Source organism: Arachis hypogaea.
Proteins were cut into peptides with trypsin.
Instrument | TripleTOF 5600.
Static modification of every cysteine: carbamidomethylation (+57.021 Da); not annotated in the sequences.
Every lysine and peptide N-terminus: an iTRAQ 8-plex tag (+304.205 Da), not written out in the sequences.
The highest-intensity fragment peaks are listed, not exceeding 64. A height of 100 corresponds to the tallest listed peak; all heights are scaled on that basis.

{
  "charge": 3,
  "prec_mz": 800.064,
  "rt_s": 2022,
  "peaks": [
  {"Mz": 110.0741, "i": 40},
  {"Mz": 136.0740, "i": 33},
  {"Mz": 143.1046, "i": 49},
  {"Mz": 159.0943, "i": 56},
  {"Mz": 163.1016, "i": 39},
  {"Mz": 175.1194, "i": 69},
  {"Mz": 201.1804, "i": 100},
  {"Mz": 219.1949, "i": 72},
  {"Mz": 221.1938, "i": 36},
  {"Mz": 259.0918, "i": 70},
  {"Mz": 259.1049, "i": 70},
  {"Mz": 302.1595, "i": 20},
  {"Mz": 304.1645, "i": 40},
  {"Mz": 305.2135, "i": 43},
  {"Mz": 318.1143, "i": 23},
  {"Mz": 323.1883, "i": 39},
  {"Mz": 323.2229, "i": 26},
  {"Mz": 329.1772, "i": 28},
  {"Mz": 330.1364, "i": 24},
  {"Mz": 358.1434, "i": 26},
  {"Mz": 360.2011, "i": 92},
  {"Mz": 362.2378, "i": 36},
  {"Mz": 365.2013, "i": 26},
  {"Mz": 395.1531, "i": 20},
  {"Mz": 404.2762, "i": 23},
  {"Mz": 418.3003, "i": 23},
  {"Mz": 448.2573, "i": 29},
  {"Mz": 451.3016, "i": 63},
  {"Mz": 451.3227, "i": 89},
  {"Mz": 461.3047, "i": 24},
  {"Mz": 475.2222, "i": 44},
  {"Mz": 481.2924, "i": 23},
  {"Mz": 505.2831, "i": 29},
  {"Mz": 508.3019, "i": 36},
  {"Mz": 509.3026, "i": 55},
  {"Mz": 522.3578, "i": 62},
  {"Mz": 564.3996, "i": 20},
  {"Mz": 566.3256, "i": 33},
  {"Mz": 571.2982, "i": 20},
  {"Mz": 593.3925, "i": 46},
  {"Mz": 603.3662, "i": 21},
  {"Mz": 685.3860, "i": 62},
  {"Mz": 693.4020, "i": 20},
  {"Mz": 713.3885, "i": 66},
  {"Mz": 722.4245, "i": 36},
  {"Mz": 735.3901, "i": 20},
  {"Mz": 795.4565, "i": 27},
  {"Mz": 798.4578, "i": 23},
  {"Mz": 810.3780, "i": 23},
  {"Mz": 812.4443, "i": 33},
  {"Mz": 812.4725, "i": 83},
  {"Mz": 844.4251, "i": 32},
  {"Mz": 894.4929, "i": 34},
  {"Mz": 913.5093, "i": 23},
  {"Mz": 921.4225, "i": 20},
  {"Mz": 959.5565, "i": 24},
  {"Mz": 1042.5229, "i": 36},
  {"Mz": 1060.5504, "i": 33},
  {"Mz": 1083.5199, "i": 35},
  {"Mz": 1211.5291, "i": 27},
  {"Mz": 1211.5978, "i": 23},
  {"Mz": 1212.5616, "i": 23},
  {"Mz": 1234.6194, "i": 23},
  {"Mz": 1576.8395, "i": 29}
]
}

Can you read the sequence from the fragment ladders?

The precursor ion (m/z 800.064, charge 3+) has a neutral mass of 2397.170 Da.

y ladder from the C-terminus, baseline water + proton = 19.018:
y1 451.3227: +432.3049 = K(+304.21)
y2 522.3578: +71.0351 = A
y3 593.3925: +71.0347 = A
y4 722.4245: +129.0320 = E
Last y -> MH+ (whole peptide): 1675.75 = an open gap

The b-ion series, read from the N-terminus, with a start of 1.007 (one proton):
b1 362.2378: +361.2305 = G with the terminal +304.21
b2 509.3026: +147.0648 = F
b3 566.3256: +57.0230 = G
b4 713.3885: +147.0629 = F
b5 812.4725: +99.0840 = V
b6 913.5093: +101.0368 = T
b7 1060.5504: +147.0411 = M(+15.99)
b9 1234.6194: +174.0690 = maybe S + S

Joining the ladders at b 1234.6194 and y 722.4245: 442.14 = an open gap

Together the steps give GFGFVTM(ox)<gap 174.0690><gap 442.14>EAAK, with each open stretch written as its mass.

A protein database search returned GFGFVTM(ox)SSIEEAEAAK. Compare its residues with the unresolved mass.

SS weighs 174.064, for the gap of 174.0690.
IEEA weighs 442.206, for the gap of 442.14.
Whole peptide: calculated 2397.235 Da, measured 2397.170.

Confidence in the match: 99%
Peak labels:
* 304.16 = internal GFV
* 305.21 = whole tag
* 330.14 = internal EEA
* 362.24 = b1
* 451.32 = y1
* 509.30 = b2
* 522.36 = y2
* 566.33 = b3
* 593.39 = y3
* 713.39 = b4
* 722.42 = y4
* 812.47 = b5
* 913.51 = b6
* 1042.52 = b7-H2O
* 1060.55 = b7
* 1234.62 = b9